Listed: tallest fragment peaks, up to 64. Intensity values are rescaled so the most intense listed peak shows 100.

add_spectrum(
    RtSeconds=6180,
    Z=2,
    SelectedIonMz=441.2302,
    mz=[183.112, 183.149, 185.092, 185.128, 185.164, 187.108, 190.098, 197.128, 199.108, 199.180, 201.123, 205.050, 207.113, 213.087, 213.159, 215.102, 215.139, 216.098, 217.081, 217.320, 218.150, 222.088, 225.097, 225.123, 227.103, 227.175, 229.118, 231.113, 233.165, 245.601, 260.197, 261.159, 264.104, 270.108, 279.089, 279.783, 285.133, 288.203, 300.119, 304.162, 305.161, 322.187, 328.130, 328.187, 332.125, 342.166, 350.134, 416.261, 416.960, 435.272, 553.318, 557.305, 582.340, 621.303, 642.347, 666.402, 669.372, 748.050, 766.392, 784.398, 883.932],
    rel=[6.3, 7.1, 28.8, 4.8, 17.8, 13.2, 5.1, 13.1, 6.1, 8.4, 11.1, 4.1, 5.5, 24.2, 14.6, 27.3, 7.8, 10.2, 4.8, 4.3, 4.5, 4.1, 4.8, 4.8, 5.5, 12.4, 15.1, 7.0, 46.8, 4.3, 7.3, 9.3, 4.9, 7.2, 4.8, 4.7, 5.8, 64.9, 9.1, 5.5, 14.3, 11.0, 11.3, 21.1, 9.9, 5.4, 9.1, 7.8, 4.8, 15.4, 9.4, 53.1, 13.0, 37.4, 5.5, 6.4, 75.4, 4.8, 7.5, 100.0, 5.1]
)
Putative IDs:
* PDSFIFR, very strong
Theoretical neutral mass: 880.4443 Da; Bonds covered: 5 of 6; Taxon: Chlorobaculum tepidum; Residues whose order the peaks leave open: F6-R7
Explained peaks:
322.187: y2
435.272: y3
582.340: y4
669.372: y5
784.398: y6
213.087: b2
300.119: b3
305.161: y2-NH3
766.392: y6-H2O
185.092: a2
332.125: int. DSF-H2O
350.134: int. DSF

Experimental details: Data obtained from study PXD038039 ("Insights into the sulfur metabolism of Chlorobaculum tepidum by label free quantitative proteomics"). Species: Chlorobaculum tepidum TLS. Conditions of this sample: material: whole cell lysate; time: 40 hours post incubation. Protein digestion was performed with trypsin. Fragmentation used: HCD.